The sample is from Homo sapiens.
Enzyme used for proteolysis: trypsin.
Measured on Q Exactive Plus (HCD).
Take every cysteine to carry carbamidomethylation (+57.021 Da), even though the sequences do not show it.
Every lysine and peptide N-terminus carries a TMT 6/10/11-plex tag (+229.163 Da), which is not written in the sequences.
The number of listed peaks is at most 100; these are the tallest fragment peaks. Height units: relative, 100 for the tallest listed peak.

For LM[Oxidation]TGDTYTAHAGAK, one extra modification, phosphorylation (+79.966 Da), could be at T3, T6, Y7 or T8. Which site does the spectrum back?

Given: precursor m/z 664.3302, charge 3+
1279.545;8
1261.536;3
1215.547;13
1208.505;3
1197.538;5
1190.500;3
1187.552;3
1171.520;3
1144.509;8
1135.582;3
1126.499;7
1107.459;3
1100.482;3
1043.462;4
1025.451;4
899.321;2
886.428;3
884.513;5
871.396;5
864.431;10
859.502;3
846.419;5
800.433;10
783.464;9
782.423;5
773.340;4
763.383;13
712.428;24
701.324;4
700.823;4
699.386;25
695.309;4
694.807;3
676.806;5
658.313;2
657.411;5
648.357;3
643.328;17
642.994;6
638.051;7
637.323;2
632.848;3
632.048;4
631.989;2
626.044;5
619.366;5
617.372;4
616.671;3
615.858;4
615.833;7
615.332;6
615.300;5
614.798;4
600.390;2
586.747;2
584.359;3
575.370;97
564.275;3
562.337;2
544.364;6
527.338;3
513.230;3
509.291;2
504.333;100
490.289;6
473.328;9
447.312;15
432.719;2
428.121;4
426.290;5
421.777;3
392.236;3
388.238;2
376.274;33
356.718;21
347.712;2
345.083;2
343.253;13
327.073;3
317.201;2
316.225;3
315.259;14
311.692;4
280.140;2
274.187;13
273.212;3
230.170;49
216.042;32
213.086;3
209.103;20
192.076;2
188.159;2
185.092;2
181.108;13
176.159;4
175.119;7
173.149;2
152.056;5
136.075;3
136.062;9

The peptide is LM[Oxidation]TGDTY[Phospho]TAHAGAK; the site is Y7. Supporting ion data: y8^2+ at 564.275 and b6 at 864.431. Fit: Y7, not T6. Y7, not T8, is consistent with y7 at 884.513 and b7 at 1107.459. y11^2+ at 700.823, b5 at 763.383 and b6 at 864.431 can be explained by Y7 but not by T3.

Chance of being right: 0.99
Peak annotations: imm(Y) 136.08; int(AH-CO) 181.11; int(AH) 209.10; imm(Y(ph)) 216.04; intact tag 230.17; int(AHA) 280.14; a1 315.26; int(TY[Phospho]-H2O) 327.07; b1 343.25; int(TY[Phospho]) 345.08; y5^2+ 356.72; y1 376.27; y6^2+ 392.24; b2-CH4SO 426.29; y2 447.31; b2 490.29; y3 504.33; b3-CH4SO 527.34; y8^2+ 564.28; y4 575.37; b4-CH4SO 584.36; y9^2+ 614.80; y9^2+ isotope 615.30; p-CH4SO^3+ 642.99; b4 648.36; b5-CH4SO 699.39; y11^2+ 700.82; y11^2+ isotope 701.32; y5 712.43; b5 763.38; y6 783.46; b6-CH4SO 800.43; b6-H2O 846.42; b6 864.43; y7 884.51; b7-CH4SO 1043.46; b7 1107.46; b8-CH4SO 1144.51; b8-H2O 1190.50; b8 1208.51; b9-CH4SO 1215.55; b9-H2O 1261.54; b9 1279.55